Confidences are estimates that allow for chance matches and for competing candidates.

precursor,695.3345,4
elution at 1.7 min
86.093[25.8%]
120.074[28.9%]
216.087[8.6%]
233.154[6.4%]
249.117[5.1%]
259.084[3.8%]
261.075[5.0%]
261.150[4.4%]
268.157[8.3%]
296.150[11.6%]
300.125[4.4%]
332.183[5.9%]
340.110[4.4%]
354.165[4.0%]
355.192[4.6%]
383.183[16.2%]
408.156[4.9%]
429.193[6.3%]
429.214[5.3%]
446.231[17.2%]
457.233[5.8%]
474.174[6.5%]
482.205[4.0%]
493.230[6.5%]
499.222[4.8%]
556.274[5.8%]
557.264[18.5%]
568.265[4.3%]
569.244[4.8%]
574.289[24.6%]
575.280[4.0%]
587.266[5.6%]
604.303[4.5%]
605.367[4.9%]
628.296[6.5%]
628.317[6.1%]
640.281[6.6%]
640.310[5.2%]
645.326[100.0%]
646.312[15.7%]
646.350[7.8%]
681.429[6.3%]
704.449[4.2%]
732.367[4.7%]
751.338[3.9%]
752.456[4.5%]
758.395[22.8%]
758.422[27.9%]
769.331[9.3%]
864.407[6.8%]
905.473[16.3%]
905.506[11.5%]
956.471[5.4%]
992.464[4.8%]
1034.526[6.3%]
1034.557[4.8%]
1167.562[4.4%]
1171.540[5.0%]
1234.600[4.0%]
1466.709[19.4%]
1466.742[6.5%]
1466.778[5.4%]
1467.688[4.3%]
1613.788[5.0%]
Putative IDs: {"[-17.0265]-QALSQEEIQNKVDFMEFLAQNNAK": 0.90}
PTMs: cyclisation to pyroglutamate on the N-terminus
Calculated monoisotopic mass: 2777.3330 Da
Precursor mass error: -8.7 ppm
Matched intensity: 55%
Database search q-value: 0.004
Observed mass: 2777.309 Da
Peak identities: 645.33: y6; 758.42: y7; 86.09: Imm-L/I; 574.29: y5; 1466.71: b13; 557.26: y5-NH3; 446.23: y4; 905.47: y8; 383.18: b4; 769.33: b7; 864.41: b8-H2O; 640.28: b6; 628.30: y6-NH3; 493.23: b5-H2O; 1034.53: y9; 429.21: y4-NH3; 1613.79: b14; 408.16: internal FME; 992.46: b9-H2O; 355.19: a4; 300.13: internal NNA; 1234.60: b11-H2O; 751.34: b7-H2O

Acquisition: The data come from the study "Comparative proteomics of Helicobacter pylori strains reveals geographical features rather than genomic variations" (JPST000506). Recorded for this sample: organism: Helicobacter pylori. For digestion, trypsin was used.